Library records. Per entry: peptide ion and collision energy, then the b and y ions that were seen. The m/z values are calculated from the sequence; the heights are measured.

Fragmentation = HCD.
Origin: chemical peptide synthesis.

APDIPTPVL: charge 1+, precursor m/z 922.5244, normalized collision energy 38
(526.324) 4 "y5"
(494.261) 2 "b5"
(429.271) 8 "y4"
(397.208) 13 "b4"
(328.223) 58 "y3"
(284.124) 100 "b3"
(231.170) 9 "y2"
(169.097) 14 "b2"

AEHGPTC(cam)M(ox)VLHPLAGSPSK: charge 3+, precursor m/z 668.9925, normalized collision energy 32
(1249.545) 4 "b11"
(1112.486) 16 "b10"
(1105.636) 4 "y11"
(1006.568) 10 "y10"
(999.402) 9 "b9"
(929.932) 1 "b18++"
(902.945) 3 "y17++"
(900.334) 6 "b8"
(893.484) 22 "y9"
(837.890) 7 "b16++"
(834.416) 34 "y16++"
(805.905) 22 "y15++"
(794.374) 5 "b15++"
(765.863) 4 "b14++"
(756.425) 100 "y8"
(753.298) 3 "b7"
(730.345) 6 "b13++"
(706.855) 5 "y13++"
(659.372) 11 "y7"
(625.276) 13 "b11++"
(593.268) 7 "b6"
(546.288) 18 "y6"
(503.788) 1 "y10++"
(500.205) 5 "b9++"
(475.251) 9 "y5"
(450.671) 8 "b8++"
(447.246) 9 "y9++"
(418.230) 5 "y4"
(395.167) 20 "b4"
(378.716) 19 "y8++"
(377.153) 4 "b7++"
(338.146) 41 "b3"
(331.198) 34 "y3"
(234.145) 8 "y2"
(201.087) 2 "b2"
(147.113) 18 "y1"

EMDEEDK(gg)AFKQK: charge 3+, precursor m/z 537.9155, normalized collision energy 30
(978.537) 4 "y7"
(741.848) 12 "y11++"
(676.328) 100 "y10++"
(621.372) 9 "y5"
(618.815) 26 "y9++"
(554.293) 27 "y8++"
(550.335) 8 "y4"
(489.772) 15 "y7++"
(432.259) 15 "y6++"
(403.266) 12 "y3"
(275.171) 10 "y2"
(147.113) 19 "y1"

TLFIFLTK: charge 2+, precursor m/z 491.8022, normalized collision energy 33
(881.549) 4 "y7"
(768.465) 100 "y6"
(621.397) 25 "y5"
(508.313) 38 "y4"
(475.292) 4 "b4"
(362.207) 12 "b3"
(361.245) 18 "y3"
(248.160) 23 "y2"
(215.139) 38 "b2"
(147.113) 8 "y1"

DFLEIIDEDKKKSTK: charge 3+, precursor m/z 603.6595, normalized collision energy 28
(1191.658) 3 "y10"
(1078.574) 4 "y9"
(773.938) 100 "y13++"
(731.397) 4 "b6"
(717.396) 90 "y12++"
(652.875) 52 "y11++"
(596.333) 28 "y10++"
(539.791) 7 "y9++"
(505.229) 6 "b4"
(482.277) 2 "y8++"
(376.187) 11 "b3"
(335.193) 3 "y3"
(263.103) 42 "b2"
(147.113) 14 "y1"

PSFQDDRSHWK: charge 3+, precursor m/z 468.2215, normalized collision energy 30
(1071.497) 8 "y8"
(1070.465) 3 "b9"
(943.438) 8 "y7"
(828.411) 5 "y6"
(713.384) 3 "y5"
(653.302) 100 "y10++"
(609.786) 35 "y9++"
(575.246) 11 "b5"
(536.252) 14 "y8++"
(535.736) 8 "b9++"
(472.223) 5 "y7++"
(414.709) 38 "y6++"
(357.196) 5 "y5++"
(333.192) 22 "y2"
(185.092) 14 "b2"
(147.113) 16 "y1"

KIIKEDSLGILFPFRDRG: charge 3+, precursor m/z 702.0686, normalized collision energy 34
(1177.648) 2 "y10"
(1097.656) 2 "b10"
(1007.542) 2 "y8"
(988.552) 23 "y17++"
(984.572) 2 "b9"
(937.033) 2 "b16++"
(932.010) 100 "y16++"
(875.468) 100 "y15++"
(811.420) 87 "y14++"
(747.390) 40 "y6"
(746.899) 45 "y13++"
(727.435) 2 "b6"
(689.385) 74 "y12++"
(645.870) 6 "y11++"
(589.327) 11 "y10++"
(560.817) 4 "y9++"
(504.275) 4 "y8++"
(483.365) 4 "b4"
(447.733) 4 "y7++"
(374.198) 2 "y6++"
(355.270) 17 "b3"
(347.167) 4 "y3"
(242.186) 30 "b2"
(232.140) 26 "y2"

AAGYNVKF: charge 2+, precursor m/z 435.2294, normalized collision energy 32
(798.414) 24 "y7"
(727.377) 64 "y6"
(670.356) 13 "y5"
(507.293) 24 "y4"
(393.250) 19 "y3"
(294.181) 100 "y2"
(200.103) 13 "b3"
(166.086) 62 "y1"
(143.081) 95 "b2"

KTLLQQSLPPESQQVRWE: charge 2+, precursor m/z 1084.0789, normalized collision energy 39
(1455.723) 11 "y12"
(1368.691) 10 "y11"
(1255.607) 100 "y10"
(1158.554) 24 "y9"
(1061.501) 7 "y8"
(932.458) 31 "y7"
(912.551) 4 "b8"
(845.426) 5 "y6"
(799.467) 8 "b7"
(717.368) 7 "y5"
(712.435) 4 "b6"
(628.307) 5 "y10++"
(589.309) 9 "y4"
(584.377) 8 "b5"
(490.241) 10 "y3"
(456.318) 10 "b4"
(343.234) 9 "b3"
(334.140) 3 "y2"
(230.150) 10 "b2"
(148.060) 2 "y1"

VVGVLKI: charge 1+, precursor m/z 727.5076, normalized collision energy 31
(628.439) 9 "y6"
(596.413) 10 "b6"
(529.371) 27 "y5"
(472.349) 9 "y4"
(468.318) 35 "b5"
(373.281) 47 "y3"
(355.234) 90 "b4"
(260.197) 71 "y2"
(256.166) 100 "b3"
(199.144) 26 "b2"